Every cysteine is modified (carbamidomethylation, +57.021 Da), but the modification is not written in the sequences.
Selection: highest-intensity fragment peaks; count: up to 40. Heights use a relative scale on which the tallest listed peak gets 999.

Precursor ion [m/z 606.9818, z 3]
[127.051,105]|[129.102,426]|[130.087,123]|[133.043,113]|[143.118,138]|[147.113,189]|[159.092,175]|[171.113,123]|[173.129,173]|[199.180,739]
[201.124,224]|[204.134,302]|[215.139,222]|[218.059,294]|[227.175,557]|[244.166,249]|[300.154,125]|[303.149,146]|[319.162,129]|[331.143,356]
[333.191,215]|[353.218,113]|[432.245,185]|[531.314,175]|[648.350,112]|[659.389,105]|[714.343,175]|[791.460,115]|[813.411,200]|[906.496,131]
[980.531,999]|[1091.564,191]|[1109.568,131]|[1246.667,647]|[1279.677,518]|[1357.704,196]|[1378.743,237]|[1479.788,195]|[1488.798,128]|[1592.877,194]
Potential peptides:
1) CGILEPDKDFLVLDGK: 99%
Modified residues: only the fixed ones
Elemental formula: C81H131N19O26S
Calculated monoisotopic mass: 1817.9233 Da
Intensity explained: 37%
Cleavages seen: 10 of 15
Source protein: Cation-transporting P-type ATPase N-terminal domain-containing protein (NEMVEDRAFT_v1g166011, A7S3I0)
Protein positions: 696-711
Protein's organism: Nematostella vectensis
Measured neutral mass: 1817.924 Da
Order not fixed by the main ion series: C1-G2, L4-E5, P6-K8, F10-L11
Fragment annotation:
[127.051,105] "?"|[129.102,426] "y1-H2O"|[130.087,123] "y1-NH3"|[133.043,113] "a1"|[143.118,138] "?"|[147.113,189] "y1"|[159.092,175] "?"|[171.113,123] "?"|[173.129,173] "?"|[199.180,739] "?"
[201.124,224] "?"|[204.134,302] "y2"|[215.139,222] "?"|[218.059,294] "b2"|[227.175,557] "?"|[244.166,249] "?"|[300.154,125] "?"|[303.149,146] "a3"|[319.162,129] "y3"|[331.143,356] "b3"
[333.191,215] "?"|[353.218,113] "?"|[432.245,185] "y4"|[531.314,175] "y5"|[648.350,112] "?"|[659.389,105] "?"|[714.343,175] "?"|[791.460,115] "y7"|[813.411,200] "?"|[906.496,131] "y8"
[980.531,999] "?"|[1091.564,191] "?"|[1109.568,131] "?"|[1246.667,647] "y11"|[1279.677,518] "?"|[1357.704,196] "y12-H2O"|[1378.743,237] "?"|[1479.788,195] "?"|[1488.798,128] "y13"|[1592.877,194] "?"

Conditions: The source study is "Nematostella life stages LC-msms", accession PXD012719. Species: Nematostella vectensis. Digestion protease: trypsin. The mass spectrometer was Q Exactive. Processing: isotope clusters collapsed and converted to charge 1; other peaks left as measured.